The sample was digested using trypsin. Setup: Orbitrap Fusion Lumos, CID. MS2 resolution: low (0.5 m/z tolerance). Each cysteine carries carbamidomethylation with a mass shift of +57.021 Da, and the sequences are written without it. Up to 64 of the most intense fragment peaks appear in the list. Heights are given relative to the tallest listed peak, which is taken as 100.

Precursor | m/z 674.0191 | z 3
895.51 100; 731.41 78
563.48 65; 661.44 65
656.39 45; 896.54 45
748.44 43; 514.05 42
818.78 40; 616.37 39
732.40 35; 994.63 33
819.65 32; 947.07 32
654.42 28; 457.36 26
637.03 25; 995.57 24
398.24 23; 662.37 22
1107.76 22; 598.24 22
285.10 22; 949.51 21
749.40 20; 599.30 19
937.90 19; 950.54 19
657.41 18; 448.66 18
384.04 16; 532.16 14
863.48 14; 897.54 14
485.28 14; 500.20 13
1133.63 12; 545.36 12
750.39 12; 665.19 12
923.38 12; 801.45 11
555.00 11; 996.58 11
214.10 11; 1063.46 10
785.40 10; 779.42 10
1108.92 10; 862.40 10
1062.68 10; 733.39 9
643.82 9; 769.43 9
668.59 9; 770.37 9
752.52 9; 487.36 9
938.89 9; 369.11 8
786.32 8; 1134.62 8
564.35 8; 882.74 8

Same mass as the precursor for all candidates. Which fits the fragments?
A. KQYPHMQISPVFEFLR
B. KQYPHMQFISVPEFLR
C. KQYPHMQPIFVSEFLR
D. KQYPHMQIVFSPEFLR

Option D, KQYPHMQIVFSPEFLR. Matched b and y ions per candidate: 10 for A, 9 for B, 10 for C and 16 for D.

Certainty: very high
Annotated peaks:
  457.36 b7++
  514.05 b8++
  563.48 b9++
  616.37 b15+++
  637.03 b10++
  654.42 b5
  661.44 y5
  662.37 y5 M+1
  731.41 y6-NH3
  732.40 y6-NH3 M+1
  748.44 y6
  749.40 y6 M+1
  752.52 y12++
  785.40 b6
  882.74 y14++
  895.51 y7
  896.54 y7 M+1
  994.63 y8
  995.57 y8 M+1
  1107.76 y9
  1108.92 y9 M+1